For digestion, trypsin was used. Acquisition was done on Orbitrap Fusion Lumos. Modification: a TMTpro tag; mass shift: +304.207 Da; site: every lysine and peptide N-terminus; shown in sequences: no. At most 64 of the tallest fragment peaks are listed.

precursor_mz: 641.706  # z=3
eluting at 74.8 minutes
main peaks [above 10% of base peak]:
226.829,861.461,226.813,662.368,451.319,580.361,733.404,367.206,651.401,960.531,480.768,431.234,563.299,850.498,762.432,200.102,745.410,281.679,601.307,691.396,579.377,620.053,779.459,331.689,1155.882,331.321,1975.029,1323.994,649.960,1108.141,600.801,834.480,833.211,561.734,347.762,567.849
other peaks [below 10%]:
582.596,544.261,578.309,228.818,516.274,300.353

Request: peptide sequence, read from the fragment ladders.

The neutral mass is 1922.096 Da for the 3+ precursor at m/z 641.706.

y series, read from the C-terminus, beginning at water plus a proton (19.018):
y1 451.319: +432.301 = K(+304.21)
y2 580.361: +129.042 = E
y3 651.401: +71.040 = A
y4 779.459: +128.058 = Q
y5 850.498: +71.039 = A
Delta (MH+ - last y): 1072.61 = a gap, left open

Reading from the N-terminal end, the b series starts at a proton (1.007):
b2 563.299: +562.292 = perhaps E + E, after taking off the terminal +304.21
b3 662.368: +99.069 = V
b4 733.404: +71.036 = A
b5 861.461: +128.057 = Q
b6 960.531: +99.070 = V

b 960.531 plus y 850.498 differs from the neutral mass plus two protons by 113.08 = L/I

Sequence with mass gaps: {562.292}VAQVLAQAEK. L = Leu or Ile.

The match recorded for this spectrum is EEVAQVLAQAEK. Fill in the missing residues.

(+304.21)-EE accounts for the 562.292 gap (calc. 562.292).
Its calculated mass is 1922.097 Da, and the precursor gives 1922.096.

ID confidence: very high
Peak identities: b5 (861.461) | b3 (662.368) | y1 (451.319) | y2 (580.361) | b4 (733.404) | y3 (651.401) | b6 (960.531) | b2 (563.299) | y5 (850.498) | y4-NH3 (762.432) | AQ internal (200.102) | y2-H2O++ (281.679) | y4 (779.459)